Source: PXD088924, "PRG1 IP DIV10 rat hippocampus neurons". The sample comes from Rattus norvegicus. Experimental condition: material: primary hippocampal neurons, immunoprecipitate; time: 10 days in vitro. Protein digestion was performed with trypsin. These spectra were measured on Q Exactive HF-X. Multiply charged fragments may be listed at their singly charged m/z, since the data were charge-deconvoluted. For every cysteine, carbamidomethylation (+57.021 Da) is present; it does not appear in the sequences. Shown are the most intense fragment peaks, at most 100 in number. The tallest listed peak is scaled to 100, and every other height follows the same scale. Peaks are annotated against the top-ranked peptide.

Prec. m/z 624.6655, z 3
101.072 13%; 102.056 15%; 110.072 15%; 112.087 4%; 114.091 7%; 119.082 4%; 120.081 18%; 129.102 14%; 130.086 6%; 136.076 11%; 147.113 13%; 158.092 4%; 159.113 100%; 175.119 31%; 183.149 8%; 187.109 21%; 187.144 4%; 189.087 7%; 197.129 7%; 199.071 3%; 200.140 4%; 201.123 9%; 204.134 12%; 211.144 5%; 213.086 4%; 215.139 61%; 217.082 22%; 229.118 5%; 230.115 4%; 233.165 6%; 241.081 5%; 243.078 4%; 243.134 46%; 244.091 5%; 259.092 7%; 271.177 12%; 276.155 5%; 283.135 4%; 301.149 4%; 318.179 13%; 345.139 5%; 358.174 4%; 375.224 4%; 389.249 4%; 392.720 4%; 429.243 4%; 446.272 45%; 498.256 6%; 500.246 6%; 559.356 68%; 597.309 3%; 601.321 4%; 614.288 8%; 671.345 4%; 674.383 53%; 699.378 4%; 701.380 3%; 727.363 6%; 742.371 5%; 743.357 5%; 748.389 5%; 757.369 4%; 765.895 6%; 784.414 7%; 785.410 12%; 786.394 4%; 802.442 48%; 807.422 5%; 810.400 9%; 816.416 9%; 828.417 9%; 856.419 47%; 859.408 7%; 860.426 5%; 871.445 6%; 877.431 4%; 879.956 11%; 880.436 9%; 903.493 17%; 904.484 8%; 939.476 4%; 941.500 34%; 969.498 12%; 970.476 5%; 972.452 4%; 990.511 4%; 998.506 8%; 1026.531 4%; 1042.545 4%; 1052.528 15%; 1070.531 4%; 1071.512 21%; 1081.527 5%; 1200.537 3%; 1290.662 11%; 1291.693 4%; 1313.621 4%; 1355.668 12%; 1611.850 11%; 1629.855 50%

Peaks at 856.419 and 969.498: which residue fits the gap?
Spacing 113.079 -> leucine or isoleucine (L/I), residue mass 113.084.

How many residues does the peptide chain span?
The peptide has 16 residues.

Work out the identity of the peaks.
175.119 [y_1 +R], 389.249 [y_3 +TL], 446.272 [y_4 +G], 559.356 [y_5 +L], 674.383 [y_6 +D], 802.442 [y_7 +Q], 903.493 [y_8 +T], 701.380 [y_12++], 765.895 [y_13++ +E], 1629.855 [y_14 +V], 879.956 [y_15++ +E], 243.134 [b_2 +LE], 742.371 [b_6], 856.419 [b_7 +N], 969.498 [b_8 +L], 1070.531 [b_9 +T], 1313.621 [b_11 +QD], 158.092 [y_1-NH3], 271.177 [y_2-NH3], 429.243 [y_4-NH3], 785.410 [y_7-NH3], 392.720 [y_7-H2O++], 1611.850 [y_14-H2O], 871.445 [y_15-NH3++], 1052.528 [b_9-H2O], 215.139 [a_2], 828.417 [a_7], 941.500 [a_8], 201.123 [internal-EV-CO], 229.118 [internal-EV], 230.115 [internal-TQ], 244.091 [internal-QD], 345.139 [internal-TQD], 500.246 [internal-VERD], 101.072 [Imm-Q], 102.056 [Imm-E], 112.087 [Imm-R-NH3]

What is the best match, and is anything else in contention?
LEVERDNLTQDLGTLR
Chance of being right: 0.99

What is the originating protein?
Glial fibrillary acidic protein (Gfap, P47819), residues 135 to 150.